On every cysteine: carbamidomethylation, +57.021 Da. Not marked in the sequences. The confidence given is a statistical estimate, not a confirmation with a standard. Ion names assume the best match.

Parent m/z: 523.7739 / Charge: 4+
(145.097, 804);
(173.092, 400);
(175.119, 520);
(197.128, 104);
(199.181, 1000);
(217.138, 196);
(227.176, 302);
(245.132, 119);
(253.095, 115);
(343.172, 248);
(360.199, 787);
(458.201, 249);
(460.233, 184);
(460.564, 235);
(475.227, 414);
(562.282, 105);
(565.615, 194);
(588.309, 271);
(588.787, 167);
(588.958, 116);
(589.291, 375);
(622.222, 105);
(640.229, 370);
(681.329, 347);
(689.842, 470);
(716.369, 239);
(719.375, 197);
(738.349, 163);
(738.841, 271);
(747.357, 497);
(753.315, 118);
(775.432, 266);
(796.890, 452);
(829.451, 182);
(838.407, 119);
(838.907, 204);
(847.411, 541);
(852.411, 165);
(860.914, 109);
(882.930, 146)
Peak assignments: 145.097 = int. TA-CO | 173.092 = int. TA | 175.119 = y1 | 199.181 = a2 | 227.176 = b2 | 343.172 = y3-NH3 | 360.199 = y3 | 458.201 = y4-NH3 | 475.227 = y4 | 588.309 = y5 | 716.369 = y6 | 738.349 = y13-H2O++ | 738.841 = y13-NH3++ | 747.357 = y13++ | 796.890 = y14++ | 829.451 = y7 | 838.407 = y15-H2O++ | 838.907 = y15-NH3++ | 847.411 = y15++ | 882.930 = y16++
Interpretation: ILTATVDNANVLLQIDNAR, carrying a calcium ion in place of two protons (+37.947 Da) at an undetermined site (probable, 90%)
Protein match: Keratin, type I cytoskeletal 14 (KRT14, P02533)
Organism: Homo sapiens

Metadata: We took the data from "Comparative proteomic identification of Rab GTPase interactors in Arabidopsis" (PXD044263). The sample under study is from Arabidopsis thaliana. Peptides were produced with trypsin as the protease. Instrument used: Q Exactive.